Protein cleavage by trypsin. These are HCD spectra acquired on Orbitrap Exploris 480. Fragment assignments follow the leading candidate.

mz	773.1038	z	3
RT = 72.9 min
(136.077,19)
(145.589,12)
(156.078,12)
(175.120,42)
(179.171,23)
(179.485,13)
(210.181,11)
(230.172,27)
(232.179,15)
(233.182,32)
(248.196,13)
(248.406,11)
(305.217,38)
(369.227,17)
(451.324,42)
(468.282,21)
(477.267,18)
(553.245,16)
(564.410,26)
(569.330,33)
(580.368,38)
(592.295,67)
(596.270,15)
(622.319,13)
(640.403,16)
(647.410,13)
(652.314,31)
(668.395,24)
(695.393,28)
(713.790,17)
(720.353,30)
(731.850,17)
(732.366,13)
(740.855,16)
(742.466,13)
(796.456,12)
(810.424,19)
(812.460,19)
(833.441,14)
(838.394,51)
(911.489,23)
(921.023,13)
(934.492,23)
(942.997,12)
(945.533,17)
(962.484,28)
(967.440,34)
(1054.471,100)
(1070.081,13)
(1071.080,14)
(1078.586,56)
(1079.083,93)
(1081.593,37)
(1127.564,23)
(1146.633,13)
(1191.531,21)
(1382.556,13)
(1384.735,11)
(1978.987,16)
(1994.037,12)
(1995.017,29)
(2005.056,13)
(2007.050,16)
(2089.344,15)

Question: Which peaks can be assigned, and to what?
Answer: 451.324 = y1 +K(+304.21), 580.368 = y2 +E, 695.393 = y3 +D, 810.424 = y4 +D, 921.023 = y10 2+, 477.267 = b2 +(+304.21)-GD, 592.295 = b3 +D, 720.353 = b4 +Q, 833.441 = b5 +L, 962.484 = b6 +E, 934.492 = a6, 305.217 = cleaved tag

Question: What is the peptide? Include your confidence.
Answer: (+304.21)-GDDQLELK(+304.21)DDEK(+304.21) (99%)

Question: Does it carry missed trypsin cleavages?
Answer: missed=1; after K8.